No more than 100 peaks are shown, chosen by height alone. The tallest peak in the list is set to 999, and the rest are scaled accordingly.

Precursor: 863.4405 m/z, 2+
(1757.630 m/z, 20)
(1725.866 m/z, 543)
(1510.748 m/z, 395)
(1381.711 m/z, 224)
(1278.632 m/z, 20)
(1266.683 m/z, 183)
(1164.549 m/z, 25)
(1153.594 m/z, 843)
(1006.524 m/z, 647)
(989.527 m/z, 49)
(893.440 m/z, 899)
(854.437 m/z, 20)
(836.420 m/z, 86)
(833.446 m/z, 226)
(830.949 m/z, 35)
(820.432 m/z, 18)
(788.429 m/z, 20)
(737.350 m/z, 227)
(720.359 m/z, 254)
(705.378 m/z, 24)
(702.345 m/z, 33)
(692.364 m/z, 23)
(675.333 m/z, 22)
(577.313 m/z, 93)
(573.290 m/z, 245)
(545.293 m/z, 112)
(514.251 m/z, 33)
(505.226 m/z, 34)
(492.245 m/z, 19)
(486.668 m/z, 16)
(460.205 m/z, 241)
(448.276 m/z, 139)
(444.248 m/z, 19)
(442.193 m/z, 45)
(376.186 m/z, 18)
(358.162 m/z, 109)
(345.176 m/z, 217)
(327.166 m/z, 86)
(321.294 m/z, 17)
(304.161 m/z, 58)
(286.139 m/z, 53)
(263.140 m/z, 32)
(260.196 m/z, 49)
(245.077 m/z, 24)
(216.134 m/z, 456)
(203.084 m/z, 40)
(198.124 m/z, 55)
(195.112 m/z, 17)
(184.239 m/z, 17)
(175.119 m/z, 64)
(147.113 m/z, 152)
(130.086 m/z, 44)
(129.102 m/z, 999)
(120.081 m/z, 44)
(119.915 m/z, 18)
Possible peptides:
- SKEDLFLGVC(cam)ETSLK: near certain, 99%
PTMs: carbamidomethylation on C10; Formula: C75H124N18O26S; Mass error: +0.6 ppm; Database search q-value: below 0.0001; Organism: Nitrososphaera viennensis; Precursor neutral mass: 1724.866 Da; Order taken from the database: S1-K2, T12-S13
Peak labels: y1-H2O at 129.10 | y8 at 893.44 | y10 at 1153.59 | y9 at 1006.52 | parent at 1725.87 | b2 at 216.13 | y13 at 1510.75 | b6 at 720.36 | b5 at 573.29 | b4 at 460.21 | y6 at 737.35 | b7 at 833.45 | y12 at 1381.71 | b3 at 345.18 | y11 at 1266.68 | y1 at 147.11 | y4 at 448.28 | a5 at 545.29 | EDL internal at 358.16 | y5 at 577.31 | y7 at 836.42 | b3-H2O at 327.17 | b2-H2O at 198.12 | b9 at 989.53 | y2 at 260.20 | b4-H2O at 442.19 | y1-NH3 at 130.09 | immonium F at 120.08 | EDLF internal at 505.23 | b6-H2O at 702.35 | ED internal at 245.08 | a6 at 692.36 | parent-H2O++ at 854.44 | DLF internal at 376.19

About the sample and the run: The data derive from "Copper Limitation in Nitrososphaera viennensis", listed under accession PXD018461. The sample comes from Nitrososphaera viennensis EN76. Sample conditions: strain: EN76; material: cells; treatment: copper limitation (TETA chelator); time: 13 days; extract: TRIzol protein extract. Proteins were proteolysed with trypsin. Instrument: Q Exactive Plus. Multiply charged fragments may be listed at their singly charged m/z, since the data were charge-deconvoluted.